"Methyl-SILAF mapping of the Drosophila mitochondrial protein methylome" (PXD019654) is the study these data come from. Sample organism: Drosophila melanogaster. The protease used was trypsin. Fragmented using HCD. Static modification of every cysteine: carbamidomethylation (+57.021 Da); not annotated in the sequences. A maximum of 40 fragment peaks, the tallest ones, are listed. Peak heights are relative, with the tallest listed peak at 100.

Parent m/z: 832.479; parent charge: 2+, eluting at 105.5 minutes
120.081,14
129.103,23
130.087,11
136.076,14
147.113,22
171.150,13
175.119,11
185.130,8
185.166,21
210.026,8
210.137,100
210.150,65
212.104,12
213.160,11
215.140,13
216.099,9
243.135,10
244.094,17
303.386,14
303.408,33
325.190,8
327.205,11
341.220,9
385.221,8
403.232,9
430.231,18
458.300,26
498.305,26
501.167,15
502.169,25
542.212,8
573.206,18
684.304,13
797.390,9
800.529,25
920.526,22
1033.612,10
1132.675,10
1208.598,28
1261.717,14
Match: REVLPPIDLVEQQK 99%
Formula: C74H126N20O23
Theoretical neutral mass: 1662.9305 Da
Intensity explained: 24%
Bonds covered: 8 of 13
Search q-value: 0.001
From protein: NADH dehydrogenase [ubiquinone] 1 alpha subcomplex subunit 7 (ND-B14.5A, O97418)
Position in protein: 64-77
Protein's organism: Drosophila melanogaster
Measured neutral mass: 1662.943 Da
Ion assignments:
120.081,14 ?
129.103,23 y(1)-H2O
130.087,11 y(1)-NH3
136.076,14 ?
147.113,22 y(1)
171.150,13 ?
175.119,11 ?
185.130,8 ?
185.166,21 ?
210.026,8 ?
210.137,100 ?
210.150,65 ?
212.104,12 ?
213.160,11 ?
215.140,13 ?
216.099,9 ?
243.135,10 ?
244.094,17 ?
303.386,14 ?
303.408,33 ?
325.190,8 ?
327.205,11 ?
341.220,9 ?
385.221,8 b(3)
403.232,9 y(3)
430.231,18 y(7)^2
458.300,26 ?
498.305,26 b(4)
501.167,15 ?
502.169,25 ?
542.212,8 ?
573.206,18 ?
684.304,13 ?
797.390,9 ?
800.529,25 ?
920.526,22 b(8)
1033.612,10 b(9)
1132.675,10 b(10)
1208.598,28 ?
1261.717,14 b(11)